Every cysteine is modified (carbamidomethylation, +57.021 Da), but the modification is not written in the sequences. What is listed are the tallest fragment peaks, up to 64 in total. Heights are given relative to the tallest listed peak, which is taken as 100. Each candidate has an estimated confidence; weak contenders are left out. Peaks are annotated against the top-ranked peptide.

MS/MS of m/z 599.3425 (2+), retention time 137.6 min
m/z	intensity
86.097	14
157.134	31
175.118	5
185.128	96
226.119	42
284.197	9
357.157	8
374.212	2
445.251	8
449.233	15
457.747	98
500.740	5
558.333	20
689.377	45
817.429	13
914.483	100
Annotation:
- y1+ +R, 175.12
- y3+ +AQ, 374.21
- y4+ +A, 445.25
- y5+ +L, 558.33
- y6+ +M, 689.38
- y7+ +Q, 817.43
- y8+ +P, 914.48
- y8++, 457.75
- b2+ +AL, 185.13
- b3+ +V, 284.20
- y8-NH3++, 449.23
- a2+, 157.13
- internal PQ, 226.12
- internal PQM, 357.16
- imm L/I, 86.10
Candidates, best first:
- ALVPQMLAAQR - 99%
Elemental formula: C52H92N16O14S
Share of listed intensity explained: 99%
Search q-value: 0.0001
Protein match: YicC family protein (PP_5295, Q88C88)
Organism: Pseudomonas putida
Measured neutral mass: 1196.670 Da
Residues the ladder does not order: A1-L2, A9-Q10

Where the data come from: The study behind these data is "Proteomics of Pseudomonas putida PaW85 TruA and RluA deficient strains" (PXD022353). The sample derives from Pseudomonas putida KT2440. Experimental condition: strain: PaW85 (KT2440 isogenic); material: whole cells; genotype: truA deletion; medium: M9 glucose + casamino acids; time: mid-log phase. Peptides were produced with trypsin as the protease. Spectrometer: LTQ Orbitrap XL.